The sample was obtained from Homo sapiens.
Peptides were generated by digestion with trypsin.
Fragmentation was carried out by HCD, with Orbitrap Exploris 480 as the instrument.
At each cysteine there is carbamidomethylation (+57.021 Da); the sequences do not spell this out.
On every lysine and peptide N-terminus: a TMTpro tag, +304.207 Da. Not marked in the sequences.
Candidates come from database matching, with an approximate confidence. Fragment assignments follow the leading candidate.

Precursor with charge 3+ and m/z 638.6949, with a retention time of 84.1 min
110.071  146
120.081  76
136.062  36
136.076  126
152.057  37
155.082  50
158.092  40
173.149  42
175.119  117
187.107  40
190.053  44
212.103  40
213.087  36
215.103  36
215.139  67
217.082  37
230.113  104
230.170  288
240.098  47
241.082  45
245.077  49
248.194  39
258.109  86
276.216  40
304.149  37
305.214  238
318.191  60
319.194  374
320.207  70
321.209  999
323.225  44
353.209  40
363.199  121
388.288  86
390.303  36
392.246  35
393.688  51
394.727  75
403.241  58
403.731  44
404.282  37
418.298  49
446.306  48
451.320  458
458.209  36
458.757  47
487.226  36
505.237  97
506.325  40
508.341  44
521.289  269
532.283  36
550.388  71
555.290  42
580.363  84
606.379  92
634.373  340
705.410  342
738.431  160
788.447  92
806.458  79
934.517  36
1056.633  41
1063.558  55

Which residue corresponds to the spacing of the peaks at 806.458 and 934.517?
Peak-to-peak difference 128.059; matches glutamine (Q), residue mass 128.059.

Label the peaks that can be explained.
451.320 [y1], 580.363 [y2], 319.194 [y3²⁺], 738.431 [y4], 392.246 [b1], 521.289 [b2], 634.373 [b3], 705.410 [b4], 806.458 [b5], 934.517 [b6], 1063.558 [b7], 788.447 [b5-H2O], 606.379 [a3], 305.214 [whole tag]

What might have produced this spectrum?
SEIATQELTGEK
Probability: 99%

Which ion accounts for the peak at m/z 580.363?
The ion at m/z 580.363 is y2, corresponding to the last 2 residues (EK), charge 1+.

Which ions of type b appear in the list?
b1, b2, b3, b4, b5, b6 and b7.